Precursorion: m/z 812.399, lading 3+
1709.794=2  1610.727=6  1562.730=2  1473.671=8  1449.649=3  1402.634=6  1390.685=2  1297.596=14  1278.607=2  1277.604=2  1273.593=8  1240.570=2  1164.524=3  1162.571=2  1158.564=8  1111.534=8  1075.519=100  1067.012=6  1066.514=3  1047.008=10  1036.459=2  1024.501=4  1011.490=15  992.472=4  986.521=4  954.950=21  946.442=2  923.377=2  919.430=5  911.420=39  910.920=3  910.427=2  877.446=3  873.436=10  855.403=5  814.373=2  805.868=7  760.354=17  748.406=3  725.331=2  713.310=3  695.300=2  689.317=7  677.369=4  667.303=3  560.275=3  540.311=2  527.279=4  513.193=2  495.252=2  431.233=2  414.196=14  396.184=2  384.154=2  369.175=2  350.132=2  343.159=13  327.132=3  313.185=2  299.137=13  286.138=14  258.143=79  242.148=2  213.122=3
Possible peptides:
* GEVGAPGSKGEAGPTGPMGAMGPLGPR (prob. 0.60)
* something else (prob. 0.40)
Measured neutral mass: 2434.175 Da
Marked peaks: 1075.52 [y24^2], 258.14 [a3], 1011.49 [y22^2], 286.14 [b3], 414.20 [b5], 343.16 [b4], 1047.01 [y23^2], 1067.01 [y24-NH3^2], 1066.51 [y11-NH3], 1278.61 [b15-H2O isotope], 396.18 [b5-H2O], 1277.60 [b15-H2O]

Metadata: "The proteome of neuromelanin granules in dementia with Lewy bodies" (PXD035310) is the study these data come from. Sample source (organism): Homo sapiens. For digestion, trypsin was used. These are HCD spectra acquired on Orbitrap Fusion Lumos.